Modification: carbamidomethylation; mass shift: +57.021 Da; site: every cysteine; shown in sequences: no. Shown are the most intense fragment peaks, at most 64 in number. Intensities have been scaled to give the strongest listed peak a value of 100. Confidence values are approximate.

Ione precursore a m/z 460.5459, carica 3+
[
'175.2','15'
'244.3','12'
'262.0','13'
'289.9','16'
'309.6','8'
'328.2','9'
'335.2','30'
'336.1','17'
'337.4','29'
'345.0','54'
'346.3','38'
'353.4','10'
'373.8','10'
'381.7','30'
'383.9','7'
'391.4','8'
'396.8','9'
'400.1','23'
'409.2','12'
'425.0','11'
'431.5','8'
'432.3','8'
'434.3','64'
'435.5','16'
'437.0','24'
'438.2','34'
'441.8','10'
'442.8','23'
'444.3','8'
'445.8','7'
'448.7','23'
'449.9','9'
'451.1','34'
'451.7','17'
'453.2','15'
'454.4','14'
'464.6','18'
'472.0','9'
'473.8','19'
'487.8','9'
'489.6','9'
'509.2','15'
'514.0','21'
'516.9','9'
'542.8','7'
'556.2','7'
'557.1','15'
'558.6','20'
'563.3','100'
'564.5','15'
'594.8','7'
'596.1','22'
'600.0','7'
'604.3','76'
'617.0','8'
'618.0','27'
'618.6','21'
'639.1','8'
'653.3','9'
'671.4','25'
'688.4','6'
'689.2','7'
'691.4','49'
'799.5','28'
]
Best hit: TATSEQAQEVCR 99%
Matched intensity: 38%
Precursor neutral mass: 1378.616 Da
Residues the ladder does not order: T1-A2, T3-E5
Fragment ions: 175.2 (y1), 309.6 (b6 2+), 335.2 (y2), 345.0 (b7 2+), 381.7 (y6 2+), 409.2 (b8 2+), 434.3 (y3), 445.8 (y7 2+), 473.8 (b9 2+), 563.3 (y4), 604.3 (y10 2+), 689.2 (b7), 691.4 (y5)

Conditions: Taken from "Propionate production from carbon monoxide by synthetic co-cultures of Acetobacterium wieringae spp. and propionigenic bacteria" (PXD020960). Species in the dataset: Acetobacterium wieringae and Anaerotignum neopropionicum DSM 3847. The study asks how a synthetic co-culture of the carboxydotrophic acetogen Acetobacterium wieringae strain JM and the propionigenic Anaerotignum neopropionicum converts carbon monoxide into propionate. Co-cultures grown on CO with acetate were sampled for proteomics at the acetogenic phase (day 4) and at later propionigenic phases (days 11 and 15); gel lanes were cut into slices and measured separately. Sample details: strain: Acetobacterium wieringae strain JM + Anaerotignum neopropionicum DSM 3847; material: cell pellet; treatment: carbon monoxide with 20 mM acetate; medium: basal medium with 1 mM formate, 0.1 g/L yeast extract, 20 mM acetate, CO/N2/CO2 (50:30:20) headspace; time: day 15; extract: SDS lysate, in-gel trypsin digest; fraction: gel slice 3. Enzymatic digestion was performed using trypsin. Precursors were fragmented using CID; instrument: LTQ Orbitrap. Fragments were measured at unit resolution, so match them within 0.5 m/z.